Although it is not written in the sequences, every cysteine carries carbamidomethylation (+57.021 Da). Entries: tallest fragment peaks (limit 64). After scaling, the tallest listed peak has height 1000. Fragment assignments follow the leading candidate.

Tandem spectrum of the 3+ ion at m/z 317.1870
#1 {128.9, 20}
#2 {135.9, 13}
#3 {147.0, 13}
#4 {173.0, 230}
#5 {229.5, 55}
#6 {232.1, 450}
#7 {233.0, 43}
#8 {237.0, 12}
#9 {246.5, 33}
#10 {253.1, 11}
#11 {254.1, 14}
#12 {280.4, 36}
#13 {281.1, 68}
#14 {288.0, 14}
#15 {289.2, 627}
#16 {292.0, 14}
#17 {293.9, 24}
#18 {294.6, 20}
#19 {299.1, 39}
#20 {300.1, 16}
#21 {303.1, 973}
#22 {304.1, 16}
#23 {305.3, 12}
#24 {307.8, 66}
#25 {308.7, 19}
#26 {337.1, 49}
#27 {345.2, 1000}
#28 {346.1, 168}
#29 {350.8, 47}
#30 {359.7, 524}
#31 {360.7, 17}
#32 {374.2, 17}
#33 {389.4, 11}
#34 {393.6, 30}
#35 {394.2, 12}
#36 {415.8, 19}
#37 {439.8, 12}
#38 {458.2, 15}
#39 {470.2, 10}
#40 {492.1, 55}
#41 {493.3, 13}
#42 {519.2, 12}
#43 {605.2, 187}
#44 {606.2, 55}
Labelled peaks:
232.1  y(2)
345.2  y(3)
173.0  y(3)²⁺
492.1  y(4)
246.5  y(4)²⁺
229.5  b(4)²⁺
605.2  b(5)
303.1  b(5)²⁺
359.7  b(6)²⁺
350.8  b(6)-H2O²⁺
493.3  y(4) isotope
606.2  b(5) isotope
Ranking:
1. KLSEFLGR: toss-up
2. YKEALLGR: long shot
The fragments do not clearly separate these candidates.
Precursor neutral mass: 948.539 Da

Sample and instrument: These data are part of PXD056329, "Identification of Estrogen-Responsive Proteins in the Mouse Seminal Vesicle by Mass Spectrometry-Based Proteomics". The specimen is from Mus musculus. The sample: strain: CD-1; material: seminal vesicle; health: orchidectomized; treatment: vehicle (corn oil); time: 5 days daily injection, 24 h after last dose. Proteins were proteolysed with trypsin. The mass spectrometer was LTQ Orbitrap Velos. MS2 resolution: low (0.5 m/z tolerance).